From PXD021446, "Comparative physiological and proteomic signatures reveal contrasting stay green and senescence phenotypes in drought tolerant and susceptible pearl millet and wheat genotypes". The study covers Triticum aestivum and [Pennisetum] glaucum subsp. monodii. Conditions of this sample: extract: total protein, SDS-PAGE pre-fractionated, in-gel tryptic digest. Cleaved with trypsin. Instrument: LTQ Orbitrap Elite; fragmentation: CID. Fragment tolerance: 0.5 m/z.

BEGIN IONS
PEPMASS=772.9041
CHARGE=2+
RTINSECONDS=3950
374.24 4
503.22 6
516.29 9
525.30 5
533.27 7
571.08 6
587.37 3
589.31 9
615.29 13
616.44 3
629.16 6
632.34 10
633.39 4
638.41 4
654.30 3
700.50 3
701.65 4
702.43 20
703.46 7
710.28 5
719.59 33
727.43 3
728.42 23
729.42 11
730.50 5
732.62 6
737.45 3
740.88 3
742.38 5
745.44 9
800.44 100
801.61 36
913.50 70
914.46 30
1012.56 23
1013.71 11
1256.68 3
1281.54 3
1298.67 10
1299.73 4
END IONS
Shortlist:
- VM[Oxidation]DK[Carbamyl]VLPAEEGAVK (more likely than not)
- [Carbamyl]-VM[Oxidation]DKVLPAEEGAVK (less likely)
Precursor neutral mass: 1543.794 Da
Assignments (top candidate):
800.44: y8
913.50: y9
801.61: y8 13C
914.46: y9 13C
1012.56: y10
728.42: b6-NH3
615.29: b5-NH3 or y6-NH3
1013.71: y10 13C
729.42: b6-NH3 13C
1298.67: y12
632.34: b5 or y6
516.29: b4-NH3
745.44: b6
533.27: b4
503.22: y5
374.24: y4
727.43: b6-H2O